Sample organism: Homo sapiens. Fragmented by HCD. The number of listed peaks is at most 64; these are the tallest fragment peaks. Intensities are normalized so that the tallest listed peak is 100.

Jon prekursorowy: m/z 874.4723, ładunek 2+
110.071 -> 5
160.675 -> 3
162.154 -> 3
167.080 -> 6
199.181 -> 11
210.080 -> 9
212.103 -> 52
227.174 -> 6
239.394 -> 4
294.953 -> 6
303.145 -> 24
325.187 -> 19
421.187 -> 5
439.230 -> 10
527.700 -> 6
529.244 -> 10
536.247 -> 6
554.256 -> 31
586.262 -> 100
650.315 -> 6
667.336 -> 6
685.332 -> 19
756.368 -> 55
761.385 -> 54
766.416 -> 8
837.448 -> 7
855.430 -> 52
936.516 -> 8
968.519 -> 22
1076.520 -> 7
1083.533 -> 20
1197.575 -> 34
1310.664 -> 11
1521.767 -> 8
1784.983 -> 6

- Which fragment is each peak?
  303.145  y2
529.244  y4
586.262  y5
685.332  y6
756.368  y7
855.430  y8
968.519  y9
1083.533  y10
1197.575  y11
1310.664  y12
1521.767  y14
761.385  y14 2+
227.174  b2
199.181  a2
212.103  int PN
325.187  int LPN
439.230  int PNLN
554.256  int PNLND
667.336  int PNLNDI
110.071  imm. H

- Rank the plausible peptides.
  LLPNLNDIVAVGPEHF
Certainty: 99%

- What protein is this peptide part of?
  Serum paraoxonase/arylesterase 1 (PON1, P27169), residues 163 to 178.

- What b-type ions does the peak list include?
  b2.